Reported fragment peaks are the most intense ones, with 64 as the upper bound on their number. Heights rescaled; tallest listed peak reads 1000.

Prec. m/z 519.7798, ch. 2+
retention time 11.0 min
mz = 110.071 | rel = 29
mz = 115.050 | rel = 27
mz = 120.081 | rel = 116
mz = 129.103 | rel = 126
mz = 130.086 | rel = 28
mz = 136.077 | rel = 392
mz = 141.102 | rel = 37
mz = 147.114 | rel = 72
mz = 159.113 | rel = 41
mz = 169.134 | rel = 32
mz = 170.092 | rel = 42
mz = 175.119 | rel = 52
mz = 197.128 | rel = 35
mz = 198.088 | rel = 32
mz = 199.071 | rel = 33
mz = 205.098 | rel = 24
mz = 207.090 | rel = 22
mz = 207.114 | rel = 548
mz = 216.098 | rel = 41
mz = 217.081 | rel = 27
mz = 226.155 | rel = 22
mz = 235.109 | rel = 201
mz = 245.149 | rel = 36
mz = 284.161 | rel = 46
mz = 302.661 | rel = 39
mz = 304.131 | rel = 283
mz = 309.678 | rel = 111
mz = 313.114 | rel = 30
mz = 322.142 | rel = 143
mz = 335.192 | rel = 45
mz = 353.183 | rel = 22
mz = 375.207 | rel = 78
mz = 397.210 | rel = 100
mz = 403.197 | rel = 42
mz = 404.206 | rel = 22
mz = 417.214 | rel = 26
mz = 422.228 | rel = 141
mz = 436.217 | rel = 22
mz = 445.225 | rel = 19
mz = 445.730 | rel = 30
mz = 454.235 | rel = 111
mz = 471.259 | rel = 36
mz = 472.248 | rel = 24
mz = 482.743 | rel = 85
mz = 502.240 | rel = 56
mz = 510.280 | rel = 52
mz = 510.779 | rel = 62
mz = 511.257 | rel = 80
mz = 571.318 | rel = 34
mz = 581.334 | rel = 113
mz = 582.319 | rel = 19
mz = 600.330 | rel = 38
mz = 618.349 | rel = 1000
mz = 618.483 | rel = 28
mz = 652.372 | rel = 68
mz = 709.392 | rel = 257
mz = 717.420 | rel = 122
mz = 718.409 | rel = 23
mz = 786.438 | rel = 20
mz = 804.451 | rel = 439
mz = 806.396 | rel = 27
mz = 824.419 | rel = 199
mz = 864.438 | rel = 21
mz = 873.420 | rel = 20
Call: AYSVPVSSTK (99%)
Modified residues: none; Elemental formula: C46H75N11O16; Calculated monoisotopic mass: 1037.5393 Da; Error: +5.5 ppm; Intensity explained: 63%; Bonds covered: 6 of 9; Protein: 3-oxoacyl-[acyl-carrier-protein] synthase 2 (DEACI_0867, A0A8S0WQM3); Protein positions: 326-335; Taxon: Acididesulfobacillus acetoxydans; Measured neutral mass: 1037.545 Da
Annotation:
y(1)+	147.114
y(3)+	335.192
y(4)+	422.228
y(6)+	618.349
y(6)++	309.678
y(7)+	717.420
y(8)+	804.451
b(2)+	235.109
b(3)+	322.142
y(1)-H2O+	129.103
y(1)-NH3+	130.086
y(8)-H2O+	786.438
b(3)-H2O+	304.131
b(4)-H2O+	403.197
a(2)+	207.114
precursor-H2O++	510.779
int(VP-CO)	169.134
int(VP)	197.128
int(SVP)	284.161
immonium Y	136.077

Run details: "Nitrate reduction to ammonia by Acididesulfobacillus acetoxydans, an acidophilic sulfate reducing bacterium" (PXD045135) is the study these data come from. The sample comes from Acididesulfobacillus acetoxydans. Experimental condition: strain: DSM 29876; material: cells; medium: anoxic basal medium with glycerol and yeast extract; time: mid-exponential phase; treatment: nitrate as electron acceptor (20 mM nitrate). Protein cleavage by trypsin. How were the spectra acquired? On Orbitrap Exploris 480, using HCD.